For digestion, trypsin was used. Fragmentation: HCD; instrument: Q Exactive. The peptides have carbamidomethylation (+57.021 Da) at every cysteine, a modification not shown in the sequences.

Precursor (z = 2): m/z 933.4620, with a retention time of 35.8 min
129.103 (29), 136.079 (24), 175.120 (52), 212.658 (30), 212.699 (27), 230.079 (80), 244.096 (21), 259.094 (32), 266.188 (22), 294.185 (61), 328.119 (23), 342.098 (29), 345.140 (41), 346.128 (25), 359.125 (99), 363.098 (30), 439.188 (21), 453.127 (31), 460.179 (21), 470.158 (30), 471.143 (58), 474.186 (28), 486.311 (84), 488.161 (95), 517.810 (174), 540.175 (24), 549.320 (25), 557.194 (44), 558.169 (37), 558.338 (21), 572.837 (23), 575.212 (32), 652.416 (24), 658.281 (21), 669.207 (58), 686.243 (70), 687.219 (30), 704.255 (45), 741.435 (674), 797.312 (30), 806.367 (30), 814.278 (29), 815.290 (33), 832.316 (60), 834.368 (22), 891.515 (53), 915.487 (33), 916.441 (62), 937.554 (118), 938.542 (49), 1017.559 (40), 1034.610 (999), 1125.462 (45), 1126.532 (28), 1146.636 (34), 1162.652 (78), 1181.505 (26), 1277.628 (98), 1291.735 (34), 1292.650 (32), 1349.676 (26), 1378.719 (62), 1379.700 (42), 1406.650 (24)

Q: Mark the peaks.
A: y1 +R = 175.120; y4 +PTL = 486.311; y7 +PGT = 741.435; y9 +PV = 937.554; y10 +P = 1034.610; y10²⁺ = 517.810; y11 +Q = 1162.652; y12 +E = 1291.735; y13 +S = 1378.719; b2 +DN = 230.079; b3 +E = 359.125; b4 +E = 488.161; b6 +SE = 704.255; b7 +Q = 832.316; b10 +PPV = 1125.462; y10-NH3 = 1017.559; y11-H2O²⁺ = 572.837; b3-NH3 = 342.098; b4-H2O = 470.158; b4-NH3 = 471.143; b5-H2O = 557.194; b5-NH3 = 558.169; b6-H2O = 686.243; b6-NH3 = 687.219; b7-H2O = 814.278; b7-NH3 = 815.290; int NE = 244.096; int EE = 259.094; int PPV = 294.185; int EES-H2O = 328.119; int EES = 346.128; int ESEQ = 474.186

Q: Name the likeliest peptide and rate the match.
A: DNEESEQPPVPGTPTLR (0.99)

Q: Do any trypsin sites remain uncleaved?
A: No missed sites.

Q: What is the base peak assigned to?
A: The peak at m/z 1034.610 is y10: the last 10 residues (PPVPGTPTLR), charge 1+.